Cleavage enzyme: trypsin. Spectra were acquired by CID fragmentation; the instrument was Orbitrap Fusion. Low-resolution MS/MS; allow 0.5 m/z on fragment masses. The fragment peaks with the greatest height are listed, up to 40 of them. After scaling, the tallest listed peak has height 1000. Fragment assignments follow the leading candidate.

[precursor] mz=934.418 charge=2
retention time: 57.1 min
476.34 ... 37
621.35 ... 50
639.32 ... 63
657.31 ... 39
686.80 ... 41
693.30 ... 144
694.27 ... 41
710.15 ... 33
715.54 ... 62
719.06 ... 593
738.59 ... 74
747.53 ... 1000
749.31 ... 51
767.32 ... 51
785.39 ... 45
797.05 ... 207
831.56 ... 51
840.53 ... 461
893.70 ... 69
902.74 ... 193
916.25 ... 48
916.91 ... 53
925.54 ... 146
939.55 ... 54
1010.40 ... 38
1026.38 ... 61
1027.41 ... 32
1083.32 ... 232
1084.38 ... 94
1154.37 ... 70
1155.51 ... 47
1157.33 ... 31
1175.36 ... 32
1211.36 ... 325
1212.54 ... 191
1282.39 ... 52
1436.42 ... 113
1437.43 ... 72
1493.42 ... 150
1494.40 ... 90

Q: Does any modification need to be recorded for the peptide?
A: Yes. To report: oxidation on M14 and carbamidomethylation on C16.

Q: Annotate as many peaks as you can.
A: 476.34: y4 | 693.30: y6 +GC[Carbamidomethyl] | 1026.38: y9 +SVM[Oxidation] | 1083.32: y10 +G | 1154.37: y11 +A | 1211.36: y12 +G | 1282.39: y13 +A | 1436.42: y15 +PG | 719.06: y15^2 | 747.53: y16^2 +G | 797.05: y17^2 +V | 840.53: y18^2 +S | 657.31: b8 | 785.39: b10 +GA | 1175.36: b14 | 639.32: b8-18 | 767.32: b10-18 | 1010.40: b13-18 | 1157.33: b14-18 | 1493.42: b17 or y16 | 925.54: parent-18^2 | 694.27: y6 13C | 1027.41: y9 13C | 1084.38: y10 13C | 1155.51: y11 13C | 1212.54: y12 13C | 1437.43: y15 13C

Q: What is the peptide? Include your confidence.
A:
#1 TSSVGPGAGAGSVM[Oxidation]GC[Carbamidomethyl]TEAR (confidence 99%)

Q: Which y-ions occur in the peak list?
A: y4, y6, y9, y10, y11, y12, y13, y15, y16, y17 and y18.

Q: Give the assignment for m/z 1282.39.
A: At m/z 1282.39 the ion is y13, which denotes the last 13 residues (AGAGSVMGCTEAR), charge 1+.

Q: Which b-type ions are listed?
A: b8, b10 and b14.

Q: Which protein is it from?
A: Growth arrest-specific protein 1 (Gas1, Q01721), residues 147 to 166.